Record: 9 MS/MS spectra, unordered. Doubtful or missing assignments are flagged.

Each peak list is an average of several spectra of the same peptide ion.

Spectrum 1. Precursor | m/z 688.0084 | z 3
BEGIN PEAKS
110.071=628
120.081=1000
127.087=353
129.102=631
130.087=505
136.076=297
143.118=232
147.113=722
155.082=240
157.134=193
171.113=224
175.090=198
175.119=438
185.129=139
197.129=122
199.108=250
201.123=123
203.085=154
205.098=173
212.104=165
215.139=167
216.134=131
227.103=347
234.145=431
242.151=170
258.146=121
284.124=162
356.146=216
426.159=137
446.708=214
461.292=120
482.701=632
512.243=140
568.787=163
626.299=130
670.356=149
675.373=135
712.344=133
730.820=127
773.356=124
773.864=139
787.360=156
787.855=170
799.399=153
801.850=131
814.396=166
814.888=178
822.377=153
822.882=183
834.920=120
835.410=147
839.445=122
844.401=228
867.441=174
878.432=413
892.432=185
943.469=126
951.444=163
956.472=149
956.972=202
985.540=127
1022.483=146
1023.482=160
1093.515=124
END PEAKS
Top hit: LGPEEITADIPNVGEAALSK with a potassium ion in place of a proton (+37.956 Da); the site is not settled
Chance of being right: 90%
Fragment matches: 147.113 -> y1+ | 129.102 -> y1-H2O+ | 130.087 -> y1-NH3+ | 234.145 -> y2+ | 143.118 -> a2+ | 171.113 -> b2+ | 356.146 -> int(PEE) | 568.787 -> y11++ | 284.124 -> int(GPE) | 1023.482 -> y10+ | 512.243 -> y10++ | 712.344 -> y14++ | 216.134 -> y2-H2O+ | 626.299 -> y12++ | 201.123 -> y4-NH3++

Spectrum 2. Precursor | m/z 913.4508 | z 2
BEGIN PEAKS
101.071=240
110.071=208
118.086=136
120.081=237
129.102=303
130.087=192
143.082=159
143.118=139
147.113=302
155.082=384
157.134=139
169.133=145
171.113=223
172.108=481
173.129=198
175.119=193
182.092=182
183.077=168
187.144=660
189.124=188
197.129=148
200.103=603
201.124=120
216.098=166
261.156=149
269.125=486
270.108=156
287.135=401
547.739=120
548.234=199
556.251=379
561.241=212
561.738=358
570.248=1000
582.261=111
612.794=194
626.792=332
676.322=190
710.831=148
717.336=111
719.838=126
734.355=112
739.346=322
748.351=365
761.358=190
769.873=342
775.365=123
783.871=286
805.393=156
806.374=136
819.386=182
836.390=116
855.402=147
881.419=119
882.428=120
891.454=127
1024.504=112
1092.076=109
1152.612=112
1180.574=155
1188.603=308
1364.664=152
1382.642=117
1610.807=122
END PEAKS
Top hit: QASITQELTEIVSGAAAV with a potassium ion in place of a proton (+37.956 Da); the site is not settled
Chance of being right: 60%
Fragment matches: 200.103 -> b2+ | 269.125 -> b3-H2O+ | 172.108 -> a2+ | 287.135 -> b3+ | 101.071 -> a1+ | 182.092 -> b2-H2O+ | 183.077 -> b2-NH3+ | 270.108 -> b3-NH3+ | 836.390 -> y9-H2O+

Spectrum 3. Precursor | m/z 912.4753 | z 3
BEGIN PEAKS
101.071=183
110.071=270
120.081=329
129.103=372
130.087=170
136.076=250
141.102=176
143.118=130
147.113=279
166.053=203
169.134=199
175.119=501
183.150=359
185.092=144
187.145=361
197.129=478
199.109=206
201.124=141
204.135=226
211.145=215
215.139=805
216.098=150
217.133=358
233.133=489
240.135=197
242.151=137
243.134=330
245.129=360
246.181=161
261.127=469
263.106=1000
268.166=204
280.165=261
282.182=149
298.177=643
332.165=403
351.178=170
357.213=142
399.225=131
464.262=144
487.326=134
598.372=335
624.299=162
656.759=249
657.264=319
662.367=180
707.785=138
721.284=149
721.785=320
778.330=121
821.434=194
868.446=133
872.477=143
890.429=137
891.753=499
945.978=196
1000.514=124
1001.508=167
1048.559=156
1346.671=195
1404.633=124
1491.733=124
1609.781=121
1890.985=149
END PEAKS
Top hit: LTTLTPFAPALTDEQAAEQVEIQVK, carrying a sodium ion in place of a proton (+21.982 Da) at an undetermined site
Chance of being right: 90%
Fragment matches: 215.139 -> b2+ | 298.177 -> b3-H2O+ | 197.129 -> b2-H2O+ | 129.103 -> y1-H2O+ | 187.145 -> a2+ | 120.081 -> imm. F | 147.113 -> y1+ | 240.135 -> int(APA) | 945.978 -> y17++ | 101.071 -> imm. Q | 130.087 -> y1-NH3+ | 246.181 -> y2+ | 282.182 -> int(PAL) | 357.213 -> y3-NH3+ | 487.326 -> y4+ | 1609.781 -> y14+

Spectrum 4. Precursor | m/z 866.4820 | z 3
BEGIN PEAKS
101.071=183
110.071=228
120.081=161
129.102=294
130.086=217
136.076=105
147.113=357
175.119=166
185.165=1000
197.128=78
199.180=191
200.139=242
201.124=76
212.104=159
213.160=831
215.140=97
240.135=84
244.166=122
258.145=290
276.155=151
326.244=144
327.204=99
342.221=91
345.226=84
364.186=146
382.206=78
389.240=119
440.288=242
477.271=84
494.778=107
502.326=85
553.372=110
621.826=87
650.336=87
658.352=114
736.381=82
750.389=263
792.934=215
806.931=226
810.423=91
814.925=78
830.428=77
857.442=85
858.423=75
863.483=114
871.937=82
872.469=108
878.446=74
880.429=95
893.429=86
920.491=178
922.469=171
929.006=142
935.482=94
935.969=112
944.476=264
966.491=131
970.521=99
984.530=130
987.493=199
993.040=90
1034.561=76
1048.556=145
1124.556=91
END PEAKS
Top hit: VLINLLPNTPETVGIINQQLLEK with a potassium ion in place of a proton (+37.956 Da); the site is not settled
Chance of being right: 65%
Competing matches: VLINLLPNTPETVGIINQQLIEK and a potassium ion in place of a proton (+37.956 Da), position not fixed by the fragments, 35%
Fragment matches for the leading candidate: 185.165 -> a2+ | 213.160 -> b2+ | 147.113 -> y1+ | 129.102 -> y1-H2O+ | 258.145 -> y2-H2O+ | 440.288 -> b4+ | 130.086 -> y1-NH3+ | 101.071 -> imm. Q | 276.155 -> y2+ | 326.244 -> b3+ | 966.491 -> y17++ | 389.240 -> y3+ | 553.372 -> b5+ | 810.423 -> y14++ | 502.326 -> y4+

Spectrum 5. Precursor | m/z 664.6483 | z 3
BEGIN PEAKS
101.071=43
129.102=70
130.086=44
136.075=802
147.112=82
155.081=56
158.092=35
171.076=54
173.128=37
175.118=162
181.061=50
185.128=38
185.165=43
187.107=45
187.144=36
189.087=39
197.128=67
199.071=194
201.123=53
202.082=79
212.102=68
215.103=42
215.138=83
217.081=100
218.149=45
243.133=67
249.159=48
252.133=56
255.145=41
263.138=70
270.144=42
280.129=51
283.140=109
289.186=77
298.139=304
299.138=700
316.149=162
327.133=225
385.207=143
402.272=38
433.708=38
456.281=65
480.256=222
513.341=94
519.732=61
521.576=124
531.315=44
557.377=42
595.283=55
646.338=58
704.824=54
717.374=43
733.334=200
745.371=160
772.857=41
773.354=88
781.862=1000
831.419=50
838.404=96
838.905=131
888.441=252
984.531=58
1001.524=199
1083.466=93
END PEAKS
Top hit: ESVLPGGAIEGDR[Deamidated]DDYAAR
Chance of being right: 90%
Fragment matches: 136.075 -> imm. Y | 298.139 -> y5++ | 888.441 -> y17++ | 480.256 -> y4+ | 199.071 -> b2-H2O+ | 175.118 -> y1+ | 316.149 -> b3+ | 838.905 -> y16++ | 283.140 -> int(PGGA) | 217.081 -> b2+ | 773.354 -> y15-H2O++ | 212.102 -> int(PGG) | 595.283 -> y5+ | 189.087 -> a2+ | 158.092 -> y1-NH3+

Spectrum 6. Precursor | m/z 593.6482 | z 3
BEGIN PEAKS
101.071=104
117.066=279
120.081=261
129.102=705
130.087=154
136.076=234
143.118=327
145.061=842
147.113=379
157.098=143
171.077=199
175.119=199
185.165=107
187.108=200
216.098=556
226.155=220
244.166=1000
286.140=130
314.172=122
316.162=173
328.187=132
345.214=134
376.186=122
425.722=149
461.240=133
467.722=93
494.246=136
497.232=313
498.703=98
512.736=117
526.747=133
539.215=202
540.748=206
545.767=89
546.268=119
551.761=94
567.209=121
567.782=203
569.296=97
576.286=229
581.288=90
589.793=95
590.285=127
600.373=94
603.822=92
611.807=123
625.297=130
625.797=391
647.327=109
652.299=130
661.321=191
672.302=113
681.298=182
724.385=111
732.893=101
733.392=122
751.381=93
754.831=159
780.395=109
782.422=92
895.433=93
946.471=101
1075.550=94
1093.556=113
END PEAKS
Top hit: SGAVDVIVVDSVAALTPK, carrying a potassium ion in place of a proton (+37.956 Da) at an undetermined site
Chance of being right: 90%
Fragment matches: 244.166 -> y2+ | 145.061 -> b2+ | 129.102 -> y1-H2O+ | 216.098 -> b3+ | 147.113 -> y1+ | 117.066 -> a2+ | 226.155 -> y2-H2O+ | 130.087 -> y1-NH3+ | 345.214 -> y3+ | 328.187 -> y3-NH3+ | 286.140 -> int(AVD) | 314.172 -> int(VDV) | 733.392 -> y14++ 13C | 732.893 -> y14++ | 569.296 -> y11++ | 600.373 -> y6+ | 782.422 -> y15++

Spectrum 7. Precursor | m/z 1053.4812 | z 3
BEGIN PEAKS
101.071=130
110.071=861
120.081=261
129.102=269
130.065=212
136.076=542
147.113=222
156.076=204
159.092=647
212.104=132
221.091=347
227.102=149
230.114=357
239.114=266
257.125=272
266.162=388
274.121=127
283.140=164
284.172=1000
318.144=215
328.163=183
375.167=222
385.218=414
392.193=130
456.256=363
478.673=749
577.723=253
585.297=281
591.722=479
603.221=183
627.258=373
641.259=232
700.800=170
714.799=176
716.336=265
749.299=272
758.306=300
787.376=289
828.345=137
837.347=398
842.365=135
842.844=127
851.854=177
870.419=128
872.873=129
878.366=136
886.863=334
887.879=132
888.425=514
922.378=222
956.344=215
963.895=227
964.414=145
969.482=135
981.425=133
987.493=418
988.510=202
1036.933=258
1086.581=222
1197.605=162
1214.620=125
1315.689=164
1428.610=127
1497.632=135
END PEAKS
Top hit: YGAGAATNPDPEVFSWAATQVVTAMEATHK + a potassium ion in place of a proton (+37.956 Da) (site open)
Chance of being right: 99%
Fragment matches: 284.172 -> y2+ | 110.071 -> imm. H | 159.092 -> imm. W | 136.076 -> imm. Y | 888.425 -> y8+ | 987.493 -> y9+ | 385.218 -> y3+ | 266.162 -> y2-H2O+ | 456.256 -> y4+ | 230.114 -> int(TQ) | 221.091 -> b2+ | 787.376 -> y7+ | 585.297 -> y5+ | 257.125 -> int(GAGA) | 129.102 -> y1-H2O+ | 239.114 -> int(TH) | 716.336 -> y6+ | 120.081 -> imm. F | 147.113 -> y1+ | 956.344 -> b10+ | 988.510 -> y9+ 13C | 1197.605 -> y11-NH3+ | 227.102 -> int(PE) | 969.482 -> y9-H2O+ | 212.104 -> int(NP) | 101.071 -> imm. Q | 870.419 -> y8-H2O+ | 274.121 -> b3-H2O+ | 1214.620 -> y11+

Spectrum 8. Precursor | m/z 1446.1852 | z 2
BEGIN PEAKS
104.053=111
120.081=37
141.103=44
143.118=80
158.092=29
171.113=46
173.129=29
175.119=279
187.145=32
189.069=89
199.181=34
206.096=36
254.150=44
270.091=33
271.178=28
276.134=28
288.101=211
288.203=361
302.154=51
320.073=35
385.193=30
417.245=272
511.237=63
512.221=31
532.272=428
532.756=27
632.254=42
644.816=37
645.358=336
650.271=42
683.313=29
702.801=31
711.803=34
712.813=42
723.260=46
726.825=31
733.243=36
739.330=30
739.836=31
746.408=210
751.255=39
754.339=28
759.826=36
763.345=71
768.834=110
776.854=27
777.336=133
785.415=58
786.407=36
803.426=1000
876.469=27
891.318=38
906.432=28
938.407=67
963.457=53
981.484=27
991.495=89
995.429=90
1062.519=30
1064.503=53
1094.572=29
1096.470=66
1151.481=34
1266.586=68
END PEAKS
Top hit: EIIHQQMGGLRSC[Carbamidomethyl]M[Oxidation]GLTGCGTIDELR
Chance of being right: 45%
Competing matches: EIIHQQM[Oxidation]GGLRSC[Carbamidomethyl]MGLTGCGTIDELR, 40%
Fragment matches for the leading candidate: 803.426 -> y7+ | 532.272 -> y4+ | 288.203 -> y2+ | 645.358 -> y5+ | 175.119 -> y1+ | 417.245 -> y3+ | 746.408 -> y6+ | 104.053 -> imm. M | 189.069 -> int(MG) | 143.118 -> int(GL-CO) | 785.415 -> y7-H2O+ | 1064.503 -> y10+ | 963.457 -> y9+ | 171.113 -> int(GL) | 786.407 -> y7-H2O+ 13C | 158.092 -> y1-NH3+ | 271.178 -> y2-NH3+ | 906.432 -> y8+

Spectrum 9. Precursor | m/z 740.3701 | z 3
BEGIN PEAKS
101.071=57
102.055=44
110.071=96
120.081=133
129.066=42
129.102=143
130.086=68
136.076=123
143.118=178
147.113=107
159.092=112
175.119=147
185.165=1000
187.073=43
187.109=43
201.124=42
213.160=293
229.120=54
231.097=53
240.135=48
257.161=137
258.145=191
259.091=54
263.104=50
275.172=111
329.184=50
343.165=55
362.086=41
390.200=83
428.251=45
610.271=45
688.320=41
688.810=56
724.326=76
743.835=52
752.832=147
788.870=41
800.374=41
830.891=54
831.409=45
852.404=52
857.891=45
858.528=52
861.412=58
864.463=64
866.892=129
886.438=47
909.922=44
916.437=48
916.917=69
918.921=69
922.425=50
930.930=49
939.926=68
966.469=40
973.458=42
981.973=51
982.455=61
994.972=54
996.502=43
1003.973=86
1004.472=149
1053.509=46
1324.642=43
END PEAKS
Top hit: IVGIDAVVLSTQHSEEIDQK plus a potassium ion in place of a proton (+37.956 Da), site not determined
Chance of being right: 90%
Fragment matches: 185.165 -> a2+ | 213.160 -> b2+ | 258.145 -> y2-NH3+ | 1004.472 -> y18++ 13C | 129.102 -> y1-H2O+ | 257.161 -> y2-H2O+ | 275.172 -> y2+ | 147.113 -> y1+ | 110.071 -> imm. H | 1003.973 -> y18++ | 390.200 -> y3+ | 918.921 -> y16++ | 130.086 -> y1-NH3+ | 861.412 -> y15++ | 101.071 -> imm. Q | 229.120 -> int(ID) | 994.972 -> y18-H2O++ | 852.404 -> y15-H2O++ | 1053.509 -> y19++ | 102.055 -> imm. E | 909.922 -> y16-H2O++ | 187.073 -> int(DA) | 201.124 -> int(LS) | 966.469 -> y17-H2O++

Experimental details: Sample organism: Escherichia coli. How were the ions fragmented? By HCD.